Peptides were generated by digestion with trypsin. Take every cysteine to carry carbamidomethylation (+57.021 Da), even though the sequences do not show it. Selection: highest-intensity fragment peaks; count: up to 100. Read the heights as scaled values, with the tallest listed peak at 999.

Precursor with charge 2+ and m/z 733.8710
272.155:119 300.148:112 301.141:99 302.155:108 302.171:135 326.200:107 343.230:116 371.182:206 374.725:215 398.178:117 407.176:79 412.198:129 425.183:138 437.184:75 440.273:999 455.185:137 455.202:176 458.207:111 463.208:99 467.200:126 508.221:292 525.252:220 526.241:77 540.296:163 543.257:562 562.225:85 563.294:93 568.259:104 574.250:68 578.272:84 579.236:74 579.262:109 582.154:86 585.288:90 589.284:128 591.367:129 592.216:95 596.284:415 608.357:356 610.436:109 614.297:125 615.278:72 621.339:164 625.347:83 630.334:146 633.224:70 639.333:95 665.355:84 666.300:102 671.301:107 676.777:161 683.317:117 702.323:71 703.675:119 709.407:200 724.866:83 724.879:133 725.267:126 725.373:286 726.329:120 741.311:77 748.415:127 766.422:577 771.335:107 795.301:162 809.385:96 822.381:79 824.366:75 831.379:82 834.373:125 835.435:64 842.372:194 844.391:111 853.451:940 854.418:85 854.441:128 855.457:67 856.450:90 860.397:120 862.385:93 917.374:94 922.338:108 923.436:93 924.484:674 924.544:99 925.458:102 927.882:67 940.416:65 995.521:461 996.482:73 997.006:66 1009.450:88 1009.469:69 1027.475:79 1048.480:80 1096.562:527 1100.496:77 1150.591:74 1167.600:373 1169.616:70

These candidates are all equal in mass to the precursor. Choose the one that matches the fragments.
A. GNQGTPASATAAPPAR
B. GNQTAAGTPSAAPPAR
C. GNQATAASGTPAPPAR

C, peptide GNQATAASGTPAPPAR. b and y ions matched: 3 for A, 6 for B and 11 for C.

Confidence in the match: 99%
Ion assignments:
  853.45 y9
  924.48 y10
  766.42 y8
  543.26 b6
  1096.56 y12
  995.52 y11
  596.28 b7-18
  1167.60 y13
  608.36 y6
  709.41 y7
  842.37 b10-17
  455.19 b5-17
  748.42 y8-18
  614.30 b7
  683.32 b8-18
  639.33 y14-18^2+
  724.87 p-18^2+
  1027.48 b12
  741.31 b9-17
  1150.59 y13-17
  1009.47 b12-18
  835.44 y9-18